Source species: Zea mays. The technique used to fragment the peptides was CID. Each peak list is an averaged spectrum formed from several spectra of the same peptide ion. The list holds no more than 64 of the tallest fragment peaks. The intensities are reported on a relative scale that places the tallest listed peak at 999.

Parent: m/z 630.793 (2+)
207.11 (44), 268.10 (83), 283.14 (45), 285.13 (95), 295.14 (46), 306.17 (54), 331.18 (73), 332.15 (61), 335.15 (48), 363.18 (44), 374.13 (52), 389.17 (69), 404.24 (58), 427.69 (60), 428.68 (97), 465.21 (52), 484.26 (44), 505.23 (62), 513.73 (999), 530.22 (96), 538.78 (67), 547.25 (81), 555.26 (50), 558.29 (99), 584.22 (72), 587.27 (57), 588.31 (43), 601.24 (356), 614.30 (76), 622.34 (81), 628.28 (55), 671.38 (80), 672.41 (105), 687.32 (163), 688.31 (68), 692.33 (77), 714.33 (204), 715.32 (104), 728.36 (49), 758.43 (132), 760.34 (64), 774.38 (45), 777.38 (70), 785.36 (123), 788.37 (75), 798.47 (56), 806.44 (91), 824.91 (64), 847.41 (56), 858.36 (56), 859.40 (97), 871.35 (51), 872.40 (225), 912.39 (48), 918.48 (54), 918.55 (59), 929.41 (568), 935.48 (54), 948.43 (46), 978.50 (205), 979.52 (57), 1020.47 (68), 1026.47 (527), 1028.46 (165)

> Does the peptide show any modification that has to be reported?
Yes. Modification list: carbamidomethylation on C10.

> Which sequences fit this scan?
SFPGSALEHC[Carbamidomethyl]R
Estimated confidence: 0.99
Competing matches: none

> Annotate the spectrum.
a2 at 207.11; b3 at 332.15; y2 at 335.15; b4 at 389.17; y7-H2O++ at 427.69; y8++ at 465.21; y9-NH3++ at 505.23; y9++ at 513.73; b6 at 547.25; int PGSALE at 555.26; y4-NH3 at 584.22; y10++ at 587.27; y4 at 601.24; y5 at 714.33; y6 at 785.36; y7 at 872.40; y8-NH3 at 912.39; y8 at 929.41; y9 at 1026.47

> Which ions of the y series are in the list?
y2, y4, y5, y6, y7, y8, y9 and y10.

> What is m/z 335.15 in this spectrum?
Ion: y2. m/z: 335.15. Corresponds to the last 2 residues (CR), charge 1+.